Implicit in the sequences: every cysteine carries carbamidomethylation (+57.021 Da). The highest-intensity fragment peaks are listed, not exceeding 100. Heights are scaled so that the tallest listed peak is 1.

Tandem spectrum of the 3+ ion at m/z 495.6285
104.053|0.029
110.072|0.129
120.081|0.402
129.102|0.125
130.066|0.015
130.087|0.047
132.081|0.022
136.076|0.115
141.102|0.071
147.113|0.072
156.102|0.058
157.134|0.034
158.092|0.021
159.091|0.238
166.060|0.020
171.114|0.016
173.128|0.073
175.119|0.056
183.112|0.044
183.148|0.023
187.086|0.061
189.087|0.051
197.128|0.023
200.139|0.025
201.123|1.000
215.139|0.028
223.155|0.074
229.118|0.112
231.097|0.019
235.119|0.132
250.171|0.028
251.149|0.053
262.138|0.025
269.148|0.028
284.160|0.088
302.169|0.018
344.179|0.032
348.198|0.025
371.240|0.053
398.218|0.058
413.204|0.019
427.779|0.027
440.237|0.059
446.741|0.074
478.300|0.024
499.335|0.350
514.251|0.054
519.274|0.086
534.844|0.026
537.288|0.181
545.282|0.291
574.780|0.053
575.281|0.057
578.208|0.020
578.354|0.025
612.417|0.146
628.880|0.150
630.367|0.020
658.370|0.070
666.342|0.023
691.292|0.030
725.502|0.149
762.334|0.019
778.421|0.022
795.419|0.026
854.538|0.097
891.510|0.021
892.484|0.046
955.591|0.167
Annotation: 147.113 = y1 +K, 499.335 = y4 +PVR, 250.171 = y4^2, 612.417 = y5 +I, 725.502 = y6 +I, 854.538 = y7 +E, 427.779 = y7^2, 955.591 = y8 +T, 478.300 = y8^2, 534.844 = y9^2 +I, 578.354 = y10^2 +S, 628.880 = y11^2 +T, 229.118 = b2 +DI, 129.102 = y1-18, 130.087 = y1-17, 201.123 = a2, 302.169 = a3, 189.087 = internal TS, 197.128 = internal PV, 215.139 = internal IT, 231.097 = internal TE, 344.179 = internal ITE
First choice: DITSITEIIPVRK 99%
Monoisotopic mass: 1483.8610 Da
Share of listed intensity explained: 46%
Bonds covered: 9 of 12
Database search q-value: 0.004
Stretches of unproven order: D1-I2, P10-R12

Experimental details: Comparative proteomics of salivary glands from two phytophagous stink bugs, the invasive brown marmorated stink bug and the native southern green stink bug, to characterise salivary proteins potentially involved in plant-insect interactions. Salivary glands were dissected from mature females of each species and analysed by LC-MS/MS. Sample conditions: material: salivary glands (mature females); extract: soluble protein, trypsin digest. The protease used was trypsin. Run on Q Exactive Plus.